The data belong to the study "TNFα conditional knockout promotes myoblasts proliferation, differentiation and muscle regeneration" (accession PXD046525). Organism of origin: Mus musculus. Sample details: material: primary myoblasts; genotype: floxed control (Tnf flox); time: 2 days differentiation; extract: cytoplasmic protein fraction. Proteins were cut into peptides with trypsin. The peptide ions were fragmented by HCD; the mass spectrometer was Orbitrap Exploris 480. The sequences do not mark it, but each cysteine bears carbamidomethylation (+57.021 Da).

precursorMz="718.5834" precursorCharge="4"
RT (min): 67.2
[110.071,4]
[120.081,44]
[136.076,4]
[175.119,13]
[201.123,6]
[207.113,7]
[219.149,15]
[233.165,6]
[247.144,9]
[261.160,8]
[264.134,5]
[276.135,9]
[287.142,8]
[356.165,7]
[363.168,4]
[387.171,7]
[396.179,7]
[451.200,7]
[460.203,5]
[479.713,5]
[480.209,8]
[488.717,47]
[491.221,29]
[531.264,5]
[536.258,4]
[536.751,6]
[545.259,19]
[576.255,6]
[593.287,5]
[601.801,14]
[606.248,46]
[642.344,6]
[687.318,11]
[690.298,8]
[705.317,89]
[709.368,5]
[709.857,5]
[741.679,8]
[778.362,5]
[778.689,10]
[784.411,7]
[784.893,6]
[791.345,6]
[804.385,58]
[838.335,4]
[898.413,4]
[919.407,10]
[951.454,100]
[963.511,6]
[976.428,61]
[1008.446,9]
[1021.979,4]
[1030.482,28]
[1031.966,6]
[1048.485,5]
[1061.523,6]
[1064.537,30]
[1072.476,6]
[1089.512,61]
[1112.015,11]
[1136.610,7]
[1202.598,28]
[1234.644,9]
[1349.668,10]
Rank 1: (+42.01)-MLSFQYPDVYRDETSVQEYHGHK (prob. 60%)
Precursor neutral mass: 2870.304 Da
Peak labels:
[110.071,4] "imm(H)"
[120.081,44] "imm(F)"
[136.076,4] "imm(Y)"
[175.119,13] "n/a"
[201.123,6] "n/a"
[207.113,7] "n/a"
[219.149,15] "n/a"
[233.165,6] "n/a"
[247.144,9] "n/a"
[261.160,8] "n/a"
[264.134,5] "n/a"
[276.135,9] "n/a"
[287.142,8] "b2"
[356.165,7] "b3-H2O"
[363.168,4] "n/a"
[387.171,7] "n/a"
[396.179,7] "n/a"
[451.200,7] "n/a"
[460.203,5] "n/a"
[479.713,5] "n/a"
[480.209,8] "n/a"
[488.717,47] "n/a"
[491.221,29] "n/a"
[531.264,5] "n/a"
[536.258,4] "n/a"
[536.751,6] "n/a"
[545.259,19] "n/a"
[576.255,6] "n/a"
[593.287,5] "y10^2"
[601.801,14] "n/a"
[606.248,46] "n/a"
[642.344,6] "n/a"
[687.318,11] "y17^3"
[690.298,8] "n/a"
[705.317,89] "n/a"
[709.368,5] "n/a"
[709.857,5] "n/a"
[741.679,8] "y18^3"
[778.362,5] "n/a"
[778.689,10] "n/a"
[784.411,7] "n/a"
[784.893,6] "n/a"
[791.345,6] "n/a"
[804.385,58] "n/a"
[838.335,4] "n/a"
[898.413,4] "y7"
[919.407,10] "n/a"
[951.454,100] "n/a"
[963.511,6] "n/a"
[976.428,61] "n/a"
[1008.446,9] "n/a"
[1021.979,4] "y17-NH3^2"
[1030.482,28] "y17^2"
[1031.966,6] "n/a"
[1048.485,5] "n/a"
[1061.523,6] "n/a"
[1064.537,30] "n/a"
[1072.476,6] "n/a"
[1089.512,61] "n/a"
[1112.015,11] "y18^2"
[1136.610,7] "n/a"
[1202.598,28] "n/a"
[1234.644,9] "n/a"
[1349.668,10] "n/a"